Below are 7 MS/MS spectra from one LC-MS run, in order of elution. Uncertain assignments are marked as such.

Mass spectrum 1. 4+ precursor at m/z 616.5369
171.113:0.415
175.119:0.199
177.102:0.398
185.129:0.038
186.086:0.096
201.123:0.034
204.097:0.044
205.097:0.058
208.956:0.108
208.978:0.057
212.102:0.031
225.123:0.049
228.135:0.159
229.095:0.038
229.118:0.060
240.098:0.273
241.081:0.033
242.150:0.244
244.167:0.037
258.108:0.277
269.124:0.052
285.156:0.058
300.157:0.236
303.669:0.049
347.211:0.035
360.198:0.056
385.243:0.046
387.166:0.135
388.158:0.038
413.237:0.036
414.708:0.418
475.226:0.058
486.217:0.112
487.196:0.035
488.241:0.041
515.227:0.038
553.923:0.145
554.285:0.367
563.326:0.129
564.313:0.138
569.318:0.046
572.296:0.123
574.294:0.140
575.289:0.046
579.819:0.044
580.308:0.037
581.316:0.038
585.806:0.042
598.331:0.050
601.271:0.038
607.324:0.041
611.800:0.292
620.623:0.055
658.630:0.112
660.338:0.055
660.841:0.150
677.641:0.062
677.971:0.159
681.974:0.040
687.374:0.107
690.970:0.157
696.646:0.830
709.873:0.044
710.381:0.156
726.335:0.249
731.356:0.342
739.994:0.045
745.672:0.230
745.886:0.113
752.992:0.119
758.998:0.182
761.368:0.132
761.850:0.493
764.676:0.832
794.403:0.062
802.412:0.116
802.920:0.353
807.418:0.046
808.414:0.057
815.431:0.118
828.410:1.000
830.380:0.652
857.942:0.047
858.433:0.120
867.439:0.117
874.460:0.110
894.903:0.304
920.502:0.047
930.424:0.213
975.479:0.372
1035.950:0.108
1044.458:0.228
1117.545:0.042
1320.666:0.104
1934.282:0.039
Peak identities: 175.119 y1, 554.285 y9²⁺, 611.800 y10²⁺, 726.335 y12²⁺, 761.850 y13²⁺, 830.380 y14²⁺, 553.923 y14³⁺, 894.903 y15²⁺, 930.424 y16²⁺, 620.623 y16³⁺, 658.630 y17³⁺, 677.641 y18³⁺, 1044.458 y19²⁺, 696.646 y19³⁺, 745.672 y20³⁺, 764.676 y21³⁺, 171.113 b2, 228.135 b3, 1035.950 y19-NH3²⁺, 177.102 int(GF-CO), 186.086 int(NA), 205.097 int(GF), 229.095 int(NN), 677.971 y18³⁺+i
Top candidate: AVGFGGNAEHANDDNNATRQTFR picked at isotope +1 [firm, 98%]
PTMs: none
Molecular formula: C101H152N36O37
Theoretical neutral mass: 2461.1119 Da
Precursor neutral mass: 2462.118 Da (M+1 peak)

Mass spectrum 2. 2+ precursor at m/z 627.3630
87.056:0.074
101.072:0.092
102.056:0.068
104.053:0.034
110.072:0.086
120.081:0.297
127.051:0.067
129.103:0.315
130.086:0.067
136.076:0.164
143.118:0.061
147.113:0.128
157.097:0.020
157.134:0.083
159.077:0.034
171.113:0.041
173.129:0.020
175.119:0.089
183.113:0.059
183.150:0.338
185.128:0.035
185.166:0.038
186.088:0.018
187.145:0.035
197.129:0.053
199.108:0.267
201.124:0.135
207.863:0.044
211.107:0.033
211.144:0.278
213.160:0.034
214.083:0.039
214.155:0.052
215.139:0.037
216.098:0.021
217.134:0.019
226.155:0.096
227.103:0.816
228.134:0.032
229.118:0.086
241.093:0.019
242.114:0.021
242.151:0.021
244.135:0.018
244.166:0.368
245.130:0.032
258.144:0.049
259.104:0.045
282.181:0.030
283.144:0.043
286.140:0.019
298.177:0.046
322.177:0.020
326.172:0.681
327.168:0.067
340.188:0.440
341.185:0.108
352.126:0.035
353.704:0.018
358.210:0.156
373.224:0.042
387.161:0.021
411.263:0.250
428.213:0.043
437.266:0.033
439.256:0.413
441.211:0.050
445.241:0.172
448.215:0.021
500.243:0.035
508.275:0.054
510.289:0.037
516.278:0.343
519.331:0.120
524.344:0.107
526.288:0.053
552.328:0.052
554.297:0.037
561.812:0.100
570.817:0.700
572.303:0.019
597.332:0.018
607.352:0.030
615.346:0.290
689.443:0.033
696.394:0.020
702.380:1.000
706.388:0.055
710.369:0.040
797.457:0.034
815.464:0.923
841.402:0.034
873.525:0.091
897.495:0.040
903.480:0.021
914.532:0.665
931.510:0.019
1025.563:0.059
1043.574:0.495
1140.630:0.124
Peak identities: 147.113 y1, 244.166 y2, 358.210 y3, 445.241 y4, 516.278 y5, 615.346 y6, 702.380 y7, 815.464 y8, 914.532 y9, 1043.574 y10, 1140.630 y11, 570.817 y11²⁺, 211.144 b2, 340.188 b3, 439.256 b4, 129.103 y1-H2O, 130.086 y1-NH3, 226.155 y2-H2O, 341.185 y3-NH3, 428.213 y4-NH3, 597.332 y6-H2O, 797.457 y8-H2O, 1025.563 y10-H2O, 561.812 y11-H2O²⁺, 322.177 b3-H2O, 183.150 a2, 411.263 a4, 143.118 int(VA-CO), 159.077 int(AS), 171.113 int(VA), 173.129 int(LS-CO), 183.113 int(LS-H2O), 185.166 int(VL-CO), 199.108 int(PE-CO), 201.124 int(LS), 211.107 int(EV-H2O), 213.160 int(VL), 227.103 int(PE), 229.118 int(EV), 258.144 int(SVA), 326.172 int(PEV), 526.288 int(PEVLS), 87.056 imm. N, 102.056 imm. E
Top candidate: LPEVLSVASNPK [firm, 99%]
PTMs: none
Molecular formula: C56H96N14O18
Theoretical neutral mass: 1252.7027 Da
Precursor neutral mass: 1252.711 Da

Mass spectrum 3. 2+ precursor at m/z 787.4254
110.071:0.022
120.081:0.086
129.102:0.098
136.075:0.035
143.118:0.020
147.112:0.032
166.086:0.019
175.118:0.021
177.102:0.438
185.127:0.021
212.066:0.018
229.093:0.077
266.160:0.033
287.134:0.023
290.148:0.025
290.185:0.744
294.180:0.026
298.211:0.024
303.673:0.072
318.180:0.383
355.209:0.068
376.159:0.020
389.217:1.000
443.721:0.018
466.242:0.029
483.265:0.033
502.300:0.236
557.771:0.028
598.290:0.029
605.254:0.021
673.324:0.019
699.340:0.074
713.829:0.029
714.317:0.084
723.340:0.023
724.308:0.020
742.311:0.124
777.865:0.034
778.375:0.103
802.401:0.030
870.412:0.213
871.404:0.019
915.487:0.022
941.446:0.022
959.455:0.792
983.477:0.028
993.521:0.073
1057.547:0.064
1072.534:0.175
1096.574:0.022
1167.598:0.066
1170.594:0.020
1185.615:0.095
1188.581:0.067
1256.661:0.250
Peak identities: 355.209 y3, 483.265 y4, 598.290 y5, 699.340 y6, 959.455 y8, 1072.534 y9, 1185.615 y10, 1256.661 y11, 318.180 b2, 389.217 b3, 502.300 b4, 466.242 y4-NH3, 941.446 y8-H2O, 177.102 a1, 290.185 a2, 185.127 int(LA), 266.160 int(HK), 298.211 int(LAL), 605.254 int(PYTDQ), 742.311 int(PYTDQH), 110.071 imm. H, 120.081 imm. F, 136.075 imm. Y
Top candidate: [+57.0215]-FLALLPYTDQHKA [fair, 70%]; alternatively something unlisted [speculative, 30%]
Precursor neutral mass: 1572.836 Da

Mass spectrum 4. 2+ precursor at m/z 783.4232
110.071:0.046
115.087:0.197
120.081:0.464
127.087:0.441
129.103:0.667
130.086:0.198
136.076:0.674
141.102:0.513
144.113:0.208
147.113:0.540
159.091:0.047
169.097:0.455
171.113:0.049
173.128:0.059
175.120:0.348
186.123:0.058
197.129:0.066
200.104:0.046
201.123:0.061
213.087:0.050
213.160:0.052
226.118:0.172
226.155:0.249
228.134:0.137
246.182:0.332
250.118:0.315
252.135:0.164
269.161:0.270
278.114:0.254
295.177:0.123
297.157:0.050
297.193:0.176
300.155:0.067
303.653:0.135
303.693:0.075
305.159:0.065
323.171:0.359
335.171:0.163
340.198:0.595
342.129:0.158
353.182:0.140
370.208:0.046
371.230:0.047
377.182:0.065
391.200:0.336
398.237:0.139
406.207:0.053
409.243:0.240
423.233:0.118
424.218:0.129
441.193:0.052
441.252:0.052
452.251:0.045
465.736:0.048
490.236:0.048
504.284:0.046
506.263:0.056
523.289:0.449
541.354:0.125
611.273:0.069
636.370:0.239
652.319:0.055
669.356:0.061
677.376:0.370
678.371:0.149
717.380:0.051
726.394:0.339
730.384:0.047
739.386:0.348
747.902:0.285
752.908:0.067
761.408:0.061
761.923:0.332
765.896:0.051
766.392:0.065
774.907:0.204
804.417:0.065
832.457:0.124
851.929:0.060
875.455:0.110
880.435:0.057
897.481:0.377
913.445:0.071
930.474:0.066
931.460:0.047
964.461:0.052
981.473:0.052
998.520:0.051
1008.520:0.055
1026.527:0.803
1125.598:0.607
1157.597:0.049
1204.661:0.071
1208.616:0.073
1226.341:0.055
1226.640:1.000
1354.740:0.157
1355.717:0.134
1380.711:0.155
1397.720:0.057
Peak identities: 147.113 y1, 246.182 y2, 409.243 y3, 523.289 y4, 636.370 y5, 897.481 y7, 1026.527 y8, 1125.598 y9, 1226.640 y10, 747.902 y12²⁺, 169.097 b2, 340.198 b3, 441.252 b4, 669.356 b6, 930.474 b8, 465.736 b8²⁺, 1157.597 b10, 129.103 y1-H2O, 130.086 y1-NH3, 506.263 y4-NH3, 1008.520 y8-H2O, 1208.616 y10-H2O, 1380.711 y11-NH3, 739.386 y12-NH3²⁺, 323.171 b3-NH3, 423.233 b4-H2O, 424.218 b4-NH3, 913.445 b8-NH3, 141.102 a2, 774.907 p-NH3²⁺, 173.128 int(TV-CO), 201.123 int(TV), 228.134 int(LN), 250.118 int(NY-CO), 269.161 int(PK[+43.0058]), 278.114 int(NY), 370.208 int(PK[+43.0058]T), 377.182 int(NYV), 391.200 int(LNY), 120.081 imm. F, 136.076 imm. Y
Top candidate: APK[+43.0058]TVENFLNYVK [fair, 75%]; alternatively [+43.0058]-APKTVENFLNYVK [speculative, 15%]
The peaks do not settle the modification site.
Precursor neutral mass: 1564.832 Da

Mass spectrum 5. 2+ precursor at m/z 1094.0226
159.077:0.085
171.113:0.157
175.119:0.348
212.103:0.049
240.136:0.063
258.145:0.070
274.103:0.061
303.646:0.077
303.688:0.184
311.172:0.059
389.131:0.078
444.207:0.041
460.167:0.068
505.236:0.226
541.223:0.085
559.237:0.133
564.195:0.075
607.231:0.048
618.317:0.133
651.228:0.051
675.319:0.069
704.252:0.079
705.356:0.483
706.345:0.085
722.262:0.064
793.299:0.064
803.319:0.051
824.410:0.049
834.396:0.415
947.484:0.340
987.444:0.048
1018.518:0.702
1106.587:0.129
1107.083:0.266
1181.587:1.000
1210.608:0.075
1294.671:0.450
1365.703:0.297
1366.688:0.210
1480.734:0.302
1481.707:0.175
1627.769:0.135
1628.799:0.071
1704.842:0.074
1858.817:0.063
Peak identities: 175.119 y1, 505.236 y4, 618.317 y5, 705.356 y6, 834.396 y7, 947.484 y8, 1018.518 y9, 1181.587 y10, 1294.671 y11, 1365.703 y12, 1480.734 y13, 171.113 b2, 258.145 b3, 444.207 b5, 559.237 b6, 1481.707 b14, 240.136 b3-H2O, 311.172 b4-H2O, 541.223 b6-H2O, 803.319 b8-H2O, 987.444 b10-H2O, 159.077 int(AS), 274.103 int(SAD), 389.131 int(SADD)
Top candidate: VASADDFDALYALESLTNDR picked at isotope +1 [firm, 99%]
PTMs: none
Molecular formula: C94H144N24O36
Theoretical neutral mass: 2185.0175 Da
Precursor neutral mass: 2186.031 Da (M+1 peak)

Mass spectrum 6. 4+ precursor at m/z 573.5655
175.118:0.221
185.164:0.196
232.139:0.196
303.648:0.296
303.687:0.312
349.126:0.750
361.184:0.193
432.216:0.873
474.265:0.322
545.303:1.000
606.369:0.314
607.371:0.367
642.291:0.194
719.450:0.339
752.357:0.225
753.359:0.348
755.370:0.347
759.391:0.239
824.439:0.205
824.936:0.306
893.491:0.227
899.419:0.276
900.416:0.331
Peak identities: 175.118 y1, 232.139 y2, 361.184 y3, 432.216 y4, 545.303 y5, 759.391 y7, 642.291 b5, 755.370 b6, 824.439 b15²⁺, 824.936 b15²⁺+i
Top candidate: HLFDELPAKPLATVDVLAQ[+0.9840]GR [good, 90%]
PTMs: deamidation on Q19
Molecular formula: C104H167N27O31
Theoretical neutral mass: 2290.2321 Da
Precursor neutral mass: 2290.233 Da

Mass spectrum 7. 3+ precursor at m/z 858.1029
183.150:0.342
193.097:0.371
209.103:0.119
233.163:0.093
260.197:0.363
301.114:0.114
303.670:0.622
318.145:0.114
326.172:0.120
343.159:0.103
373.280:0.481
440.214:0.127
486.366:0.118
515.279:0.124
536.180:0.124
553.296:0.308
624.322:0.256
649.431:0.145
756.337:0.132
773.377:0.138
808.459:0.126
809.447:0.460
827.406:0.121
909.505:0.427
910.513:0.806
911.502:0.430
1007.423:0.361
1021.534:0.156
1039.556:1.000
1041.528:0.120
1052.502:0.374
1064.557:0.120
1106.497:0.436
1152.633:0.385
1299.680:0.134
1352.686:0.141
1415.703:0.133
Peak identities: 260.197 y2, 373.280 y3, 486.366 y4, 649.431 y5, 809.447 y6, 910.513 y7, 1039.556 y8, 1152.633 y9, 1299.680 y10, 318.145 b3, 773.377 b7, 1021.534 y8-H2O, 827.406 b8-NH3, 193.097 a2, 301.114 int(NAD), 326.172 int(PID), 343.159 int(IDN), 440.214 int(PIDN), 553.296 int(PIDNL)
Top candidate: GYPIDNLAQNADFLETC[+57.0215]YLLLK picked at isotope +1 [good, 95%]
PTMs: carbamidomethylation on C17
Molecular formula: C117H179N27O36S
Theoretical neutral mass: 2570.2727 Da
Precursor neutral mass: 2571.287 Da (M+1 peak)

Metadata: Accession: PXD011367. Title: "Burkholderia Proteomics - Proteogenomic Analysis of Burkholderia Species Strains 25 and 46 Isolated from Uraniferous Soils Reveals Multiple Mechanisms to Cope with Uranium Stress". Material from Burkholderia sp. H5.7(2011) was analysed. Experimental condition: strain: SRS-46; genome: SAMN08567954; material: cells; treatment: uranyl nitrate; dose: 1000 µM uranium; time: 1 day; medium: 4 M medium with 0.04% yeast extract. Digest: trypsin. The peptides were measured on Q Exactive.